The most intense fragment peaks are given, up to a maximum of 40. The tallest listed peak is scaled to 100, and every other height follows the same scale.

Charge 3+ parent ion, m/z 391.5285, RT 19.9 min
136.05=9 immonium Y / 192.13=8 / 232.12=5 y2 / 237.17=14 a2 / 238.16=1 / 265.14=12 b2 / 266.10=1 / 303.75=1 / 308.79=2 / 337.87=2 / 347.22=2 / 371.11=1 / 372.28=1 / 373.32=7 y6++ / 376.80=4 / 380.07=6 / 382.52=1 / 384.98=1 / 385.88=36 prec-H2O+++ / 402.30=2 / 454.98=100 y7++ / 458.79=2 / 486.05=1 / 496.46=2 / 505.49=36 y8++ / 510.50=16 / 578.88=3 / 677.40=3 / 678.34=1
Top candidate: YTYERIDGR (firm)
Modified residues: none
Elemental formula: C51H77N15O17
Calculated mass: 1171.5622 Da
Backbone bonds with an ion: 4 of 8

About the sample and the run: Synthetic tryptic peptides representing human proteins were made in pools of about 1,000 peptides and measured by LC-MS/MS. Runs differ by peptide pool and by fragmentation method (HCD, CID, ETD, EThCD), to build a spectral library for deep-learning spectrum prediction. The sample: run type: standard; material: synthetic tryptic peptide pool. The fragmentation method was CID, and the measurements were made on Orbitrap Fusion ETD. Fragment m/z values are accurate only to about 0.5. No biological sample was used; the peptides were synthesised.